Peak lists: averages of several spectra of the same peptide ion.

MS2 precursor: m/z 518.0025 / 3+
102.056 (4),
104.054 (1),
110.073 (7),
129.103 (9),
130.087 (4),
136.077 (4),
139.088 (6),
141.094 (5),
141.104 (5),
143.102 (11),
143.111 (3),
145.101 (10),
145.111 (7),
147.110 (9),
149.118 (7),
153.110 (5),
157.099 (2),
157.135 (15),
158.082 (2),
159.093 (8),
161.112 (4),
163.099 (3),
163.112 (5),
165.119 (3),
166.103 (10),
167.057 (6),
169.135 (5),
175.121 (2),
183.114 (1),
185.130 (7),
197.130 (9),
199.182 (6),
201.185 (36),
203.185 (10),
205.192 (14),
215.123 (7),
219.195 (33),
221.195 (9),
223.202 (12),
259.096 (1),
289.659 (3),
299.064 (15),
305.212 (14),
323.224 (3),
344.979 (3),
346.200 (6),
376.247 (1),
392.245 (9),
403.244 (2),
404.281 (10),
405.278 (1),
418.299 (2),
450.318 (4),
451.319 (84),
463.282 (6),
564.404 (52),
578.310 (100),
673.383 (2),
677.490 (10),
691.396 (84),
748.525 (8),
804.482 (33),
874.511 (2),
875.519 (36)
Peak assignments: 451.319 y1 +K[iTRAQ8plex] | 564.404 y2 +L | 677.490 y3 +I | 748.525 y4 +A | 392.245 b1 +[iTRAQ8plex]-S | 463.282 b2 +A | 578.310 b3 +D | 691.396 b4 +L | 804.482 b5 +L | 875.519 b6 +A | 673.383 b4-H2O | 157.135 internal LA-CO | 185.130 internal LA | 305.212 whole tag
Top candidate: [iTRAQ8plex]-SADLLAILK[iTRAQ8plex]
Conf.: 99%
Modifications: an iTRAQ 8-plex tag on the N-terminus and an iTRAQ 8-plex tag on K9
Calculated monoisotopic mass: 1550.9857 Da
Explained intensity: 57%
Protein match: Catalase HPII (katE, P21179)
Protein positions: 613-621
Order taken from the database: none

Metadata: The sample originates from Escherichia coli. How were the ions fragmented? By HCD.